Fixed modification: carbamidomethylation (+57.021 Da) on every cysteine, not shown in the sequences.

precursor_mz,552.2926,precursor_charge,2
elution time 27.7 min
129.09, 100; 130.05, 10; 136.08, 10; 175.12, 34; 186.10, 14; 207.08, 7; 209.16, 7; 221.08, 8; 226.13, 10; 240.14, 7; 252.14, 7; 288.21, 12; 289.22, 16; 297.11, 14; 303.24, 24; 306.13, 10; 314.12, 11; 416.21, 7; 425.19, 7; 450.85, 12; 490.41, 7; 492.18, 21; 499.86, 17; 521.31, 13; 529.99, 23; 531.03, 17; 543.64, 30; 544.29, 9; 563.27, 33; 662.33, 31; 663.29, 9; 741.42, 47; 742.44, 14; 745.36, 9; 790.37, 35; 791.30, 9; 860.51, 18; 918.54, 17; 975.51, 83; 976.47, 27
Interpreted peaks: y1 (175.12) | b2 (186.10) | y2-H2O (288.21) | b3-NH3 (297.11) | y2 (306.13) | b3 (314.12) | b4-NH3 (425.19) | y3 (492.18) | prec-H2O²⁺ (543.64) | y4 (563.27) | y5 (662.33) | y5+i (663.29) | y6 (790.37) | y6+i (791.30) | y7 (918.54) | y8 (975.51) | y8+i (976.47)
Match: KGQQVAWMR - confident
Molecular formula: C48H78N16O12S; Monoisotopic mass: 1102.5706 Da; Precursor mass error: +0.1 ppm; Share of listed intensity explained: 50%; Cleavages seen: 8 of 8; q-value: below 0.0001; Protein match: Large ribosomal subunit assembly factor BipA (typA, I7G6X1); Position in protein: 255-263; Protein's organism: Mycolicibacterium smegmatis; Neutral mass: 1102.571 Da; Stretches of unproven order: none

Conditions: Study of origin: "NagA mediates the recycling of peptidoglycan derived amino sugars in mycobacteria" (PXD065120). Origin (species): Mycolicibacterium smegmatis. Recorded for this sample: material: whole cells; medium: Middlebrook 7H9; time: mid-exponential phase (OD600 0.8); genotype: nagA deletion mutant. enzyme=trypsin. The instrument was Orbitrap Fusion. Fragment m/z values are accurate only to about 0.5.